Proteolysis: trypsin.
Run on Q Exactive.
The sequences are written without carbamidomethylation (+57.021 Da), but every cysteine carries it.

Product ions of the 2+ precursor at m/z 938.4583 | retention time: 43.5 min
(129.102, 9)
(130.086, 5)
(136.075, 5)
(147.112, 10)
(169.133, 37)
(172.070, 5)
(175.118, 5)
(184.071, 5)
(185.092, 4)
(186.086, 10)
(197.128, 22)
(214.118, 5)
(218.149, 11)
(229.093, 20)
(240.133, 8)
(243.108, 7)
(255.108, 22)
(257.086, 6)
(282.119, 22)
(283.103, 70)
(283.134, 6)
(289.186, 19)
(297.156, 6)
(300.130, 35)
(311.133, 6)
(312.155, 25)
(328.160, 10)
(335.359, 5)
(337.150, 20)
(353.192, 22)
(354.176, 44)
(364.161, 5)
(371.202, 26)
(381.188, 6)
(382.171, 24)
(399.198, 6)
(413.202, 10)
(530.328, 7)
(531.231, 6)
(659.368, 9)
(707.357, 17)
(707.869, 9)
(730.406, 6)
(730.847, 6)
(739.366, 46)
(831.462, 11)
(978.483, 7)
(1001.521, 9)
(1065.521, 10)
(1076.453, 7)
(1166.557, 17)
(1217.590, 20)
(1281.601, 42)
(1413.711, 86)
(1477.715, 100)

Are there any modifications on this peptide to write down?
Yes, the following: oxidation on M11.

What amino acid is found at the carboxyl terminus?
Lysine (K)

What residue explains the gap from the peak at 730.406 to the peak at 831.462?
For a gap of 101.056, the match is threonine (T), with residue mass 101.048.

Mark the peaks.
129.102 y1-H2O | 130.086 y1-NH3 | 147.112 y1 | 169.133 int(VP-CO) | 172.070 int(NG) | 186.086 b2 | 197.128 int(VP) | 214.118 int(GGV) | 218.149 y2 | 229.093 int(NGG) | 243.108 b3 | 282.119 b4-H2O | 283.103 b4-NH3 | 289.186 y3 | 300.130 b4 | 312.155 int(PVD) | 328.160 int(NGGV) | 371.202 a5 | 381.188 b5-H2O | 382.171 b5-NH3 | 399.198 b5 | 413.202 int(PVDT) | 530.328 y5 | 659.368 y6 | 707.357 y14-CH4SO++ | 730.406 y7 | 730.847 y14-NH3++ | 739.366 y14++ | 831.462 y8 | 978.483 y9 | 1001.521 y10-CH4SO | 1065.521 y10 | 1217.590 y12-CH4SO | 1281.601 y12 | 1413.711 y14-CH4SO | 1477.715 y14

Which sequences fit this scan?
ANGGVPVDTSM[Oxidation]TAEQLAAK
Probability correct: 98%
Also possible: none in contention

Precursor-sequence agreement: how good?
Since the calculated m/z is 938.4595, the error works out to -1.2 ppm.

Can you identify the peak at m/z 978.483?
m/z 978.483 is y9: the last 9 residues (MTAEQLAAK), charge 1+.

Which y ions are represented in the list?
y1, y2, y3, y5, y6, y7, y8, y9, y10, y12 and y14.